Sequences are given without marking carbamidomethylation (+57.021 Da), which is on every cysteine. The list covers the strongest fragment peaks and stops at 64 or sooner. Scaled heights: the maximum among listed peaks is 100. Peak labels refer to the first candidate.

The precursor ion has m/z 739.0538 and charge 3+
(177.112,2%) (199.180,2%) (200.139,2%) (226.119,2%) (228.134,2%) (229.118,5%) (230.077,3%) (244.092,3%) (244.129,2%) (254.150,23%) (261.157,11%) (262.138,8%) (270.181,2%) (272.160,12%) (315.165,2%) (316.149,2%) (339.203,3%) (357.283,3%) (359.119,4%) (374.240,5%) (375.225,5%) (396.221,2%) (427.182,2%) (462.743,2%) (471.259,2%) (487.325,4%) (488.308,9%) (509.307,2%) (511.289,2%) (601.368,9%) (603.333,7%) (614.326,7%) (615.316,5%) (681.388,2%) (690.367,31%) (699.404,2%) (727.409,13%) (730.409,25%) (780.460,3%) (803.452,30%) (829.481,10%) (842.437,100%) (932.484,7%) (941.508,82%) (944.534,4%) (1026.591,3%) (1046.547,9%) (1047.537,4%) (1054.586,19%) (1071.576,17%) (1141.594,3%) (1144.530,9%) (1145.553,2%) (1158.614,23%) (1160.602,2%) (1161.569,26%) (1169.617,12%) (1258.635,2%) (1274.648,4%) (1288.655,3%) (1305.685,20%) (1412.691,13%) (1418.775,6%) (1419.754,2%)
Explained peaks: 262.138 y2+ +DK | 375.225 y3+ +L | 488.308 y4+ +L | 603.333 y5+ +D | 690.367 y6+ +S | 803.452 y7+ +L | 932.484 y8+ +E | 1046.547 y9+ +N | 1161.569 y10+ +D | 1274.648 y11+ +L | 228.134 b2+ +NL | 614.326 b5+ +RTE | 727.409 b6+ +I | 842.437 b7+ +D | 941.508 b8+ +V | 471.259 b8++ | 1054.586 b9+ +L | 1169.617 b10+ +D | 1412.691 b12+ +NE | 244.129 y2-H2O+ | 1144.530 y10-NH3+ | 462.743 b8-NH3++ | 200.139 a2+ | 1026.591 a9+ | 229.118 int ID | 230.077 int DN | 244.092 int NE | 316.149 int LSD | 359.119 int DNE
ID: NLRTEIDVLDNELSDLLDK
ID confidence: firm, 99%
Alternative assignments: -
Precursor mass error: +0.7 ppm
Share of listed intensity explained: 65%
Bonds covered: 14 of 18
Protein match: chorismate mutase (F7218_00940, A0A086RSR3)
Species: Helicobacter pylori
Cleavage: one end was not made by the enzyme

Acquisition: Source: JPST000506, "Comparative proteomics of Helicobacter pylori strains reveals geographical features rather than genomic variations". Enzyme: trypsin.